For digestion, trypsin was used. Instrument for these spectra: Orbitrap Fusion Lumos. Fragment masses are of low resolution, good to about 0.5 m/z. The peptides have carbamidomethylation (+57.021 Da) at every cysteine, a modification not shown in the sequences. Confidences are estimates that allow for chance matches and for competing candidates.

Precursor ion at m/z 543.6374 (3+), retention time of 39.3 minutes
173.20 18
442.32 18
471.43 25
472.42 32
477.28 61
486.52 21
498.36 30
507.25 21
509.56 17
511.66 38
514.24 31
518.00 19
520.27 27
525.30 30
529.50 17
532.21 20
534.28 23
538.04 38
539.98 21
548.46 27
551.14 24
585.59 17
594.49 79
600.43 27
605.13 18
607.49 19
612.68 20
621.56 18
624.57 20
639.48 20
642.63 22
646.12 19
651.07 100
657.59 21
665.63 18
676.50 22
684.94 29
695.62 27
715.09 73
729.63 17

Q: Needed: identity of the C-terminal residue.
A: Residue: arginine (R).

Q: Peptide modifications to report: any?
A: No, there is none to report.

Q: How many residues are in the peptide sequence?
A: Peptide length = 14 residues.

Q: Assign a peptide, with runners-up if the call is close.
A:
  AEKLSQENEKLLAR | 99%

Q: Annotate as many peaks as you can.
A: 173.20 (a2), 442.32 (b4), 472.42 (y4), 477.28 (y12+++), 520.27 (y13+++), 529.50 (b5), 538.04 (parent-H2O+++), 551.14 (y9++), 594.49 (y10++), 600.43 (y5), 639.48 (b6-H2O), 651.07 (y11++), 657.59 (b6), 715.09 (y12++), 729.63 (y6)

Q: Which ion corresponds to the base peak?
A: The peak at m/z 651.07 belongs to y11++, i.e. the last 11 residues (LSQENEKLLAR), charge 2+.

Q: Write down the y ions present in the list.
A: y4, y5, y6, y9, y10, y11, y12 and y13.

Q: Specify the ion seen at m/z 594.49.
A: Peak at m/z 594.49, assigned y10++: the last 10 residues (SQENEKLLAR), charge 2+.

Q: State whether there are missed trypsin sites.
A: 2 found, after K3 and K10.